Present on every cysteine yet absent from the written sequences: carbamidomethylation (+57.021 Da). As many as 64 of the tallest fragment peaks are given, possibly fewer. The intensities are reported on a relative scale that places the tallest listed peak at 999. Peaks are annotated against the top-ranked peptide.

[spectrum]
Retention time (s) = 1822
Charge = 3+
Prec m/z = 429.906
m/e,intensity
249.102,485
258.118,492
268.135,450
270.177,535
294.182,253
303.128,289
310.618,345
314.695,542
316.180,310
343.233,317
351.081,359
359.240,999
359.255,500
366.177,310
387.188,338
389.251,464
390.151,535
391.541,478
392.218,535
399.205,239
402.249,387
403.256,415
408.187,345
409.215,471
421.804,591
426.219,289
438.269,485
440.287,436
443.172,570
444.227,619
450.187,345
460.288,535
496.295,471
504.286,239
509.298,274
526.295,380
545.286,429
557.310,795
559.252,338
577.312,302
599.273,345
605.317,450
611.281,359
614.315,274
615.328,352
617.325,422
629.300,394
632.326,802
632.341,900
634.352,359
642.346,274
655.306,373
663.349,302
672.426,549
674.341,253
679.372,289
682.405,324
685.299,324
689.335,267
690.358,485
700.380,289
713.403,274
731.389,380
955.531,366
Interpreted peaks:
359.240: y3
426.219: b3-18
444.227: b3
460.288: y4
557.310: b4
632.341: y6
713.403: b6
955.531: y9-18
Proposed sequence: WKEIVGDTLAR - 0.99
PTMs: none | Monoisotopic mass: 1286.6983 Da | Matched intensity: 18% | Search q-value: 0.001 | Protein: Conserved hypothetical cytosolic protein (CCNA_00380, A0A0H3C5R2) | Species: Caulobacter vibrioides | Measured neutral mass: 1286.696 Da | Residues whose order the peaks leave open: W1-E3, L9-R11

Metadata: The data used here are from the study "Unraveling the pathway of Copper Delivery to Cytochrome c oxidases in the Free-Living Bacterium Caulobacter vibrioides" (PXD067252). Species of origin: Caulobacter vibrioides NA1000. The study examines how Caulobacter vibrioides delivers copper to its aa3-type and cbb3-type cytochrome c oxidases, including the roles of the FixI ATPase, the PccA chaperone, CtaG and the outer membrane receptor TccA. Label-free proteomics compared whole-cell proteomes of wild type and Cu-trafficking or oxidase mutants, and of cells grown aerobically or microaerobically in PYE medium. Experimental condition: strain: NA1000; material: whole cells. Protease for the digest: trypsin. The measurements were made on timsTOF Pro.